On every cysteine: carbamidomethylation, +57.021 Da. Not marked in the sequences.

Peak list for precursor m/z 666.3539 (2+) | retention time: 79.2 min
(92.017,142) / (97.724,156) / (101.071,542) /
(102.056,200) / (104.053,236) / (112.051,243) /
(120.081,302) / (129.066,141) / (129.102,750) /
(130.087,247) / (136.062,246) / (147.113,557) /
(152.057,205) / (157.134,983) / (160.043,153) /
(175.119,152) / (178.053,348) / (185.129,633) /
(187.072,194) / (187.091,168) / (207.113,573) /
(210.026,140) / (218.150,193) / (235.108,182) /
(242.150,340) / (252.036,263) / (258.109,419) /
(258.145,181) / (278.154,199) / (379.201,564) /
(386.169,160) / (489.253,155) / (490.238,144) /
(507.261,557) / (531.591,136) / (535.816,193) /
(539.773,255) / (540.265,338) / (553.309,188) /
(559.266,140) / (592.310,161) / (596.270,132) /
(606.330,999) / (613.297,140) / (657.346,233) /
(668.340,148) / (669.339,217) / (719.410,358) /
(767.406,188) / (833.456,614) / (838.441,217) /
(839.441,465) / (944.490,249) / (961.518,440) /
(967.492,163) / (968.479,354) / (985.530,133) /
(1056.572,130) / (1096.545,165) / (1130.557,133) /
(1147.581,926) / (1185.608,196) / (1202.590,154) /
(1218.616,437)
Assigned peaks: 147.11 is y1 +K, 278.15 is y2 +M, 379.20 is y3 +T, 507.26 is y4 +Q, 606.33 is y5 +V, 719.41 is y6 +I, 833.46 is y7 +N, 961.52 is y8 +Q, 1147.58 is y10 +GE, 1218.62 is y11 +A, 185.13 is b2 +IA, 242.15 is b3 +G, 613.30 is b6 +EQN, 129.10 is y1-H2O, 130.09 is y1-NH3, 489.25 is y4-H2O, 490.24 is y4-NH3, 944.49 is y8-NH3, 1130.56 is y10-NH3, 596.27 is b6-NH3, 157.13 is a2, 657.35 is prec-H2O^2+, 129.07 is int AG, 187.07 is int GE, 258.11 is int EQ, 386.17 is int AGEQ, 101.07 is imm Q, 102.06 is imm E, 104.05 is imm M
Match: IAGEQNIVQTMK
P(correct): 99%
PTMs: none; Elemental formula: C56H98N16O19S; Precursor mass error: +1.3 ppm; Intensity explained: 61%; Backbone bonds with an ion: 11 of 11; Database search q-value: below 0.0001; Protein: Phosphate acyltransferase (plsX, P65738); Protein positions: 309-320; Protein's organism: Staphylococcus aureus; Precursor neutral mass: 1330.693 Da; Order taken from the database: none
Probable co-eluting peptide: SFQEAVDSYRK, charge 2, m/z 665.32; its peaks: 235.11 is b2, 553.31 is y4, 668.34 is y5, 767.41 is y6, 838.44 is y7, 967.49 is y8

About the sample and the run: Origin (species): Staphylococcus aureus. The study examines how the atypical small RNA RsaC of Staphylococcus aureus controls the oxidative stress response, manganese import and nutritional immunity. Label-free proteomics compared cytoplasmic proteins of tested strains grown for 6 h in BHI or in manganese-depleted (chelex-treated) BHI with or without added MnCl2. Recorded for this sample: material: cytoplasmic proteins; method: label-free nanoLC-MS/MS. Enzyme: trypsin.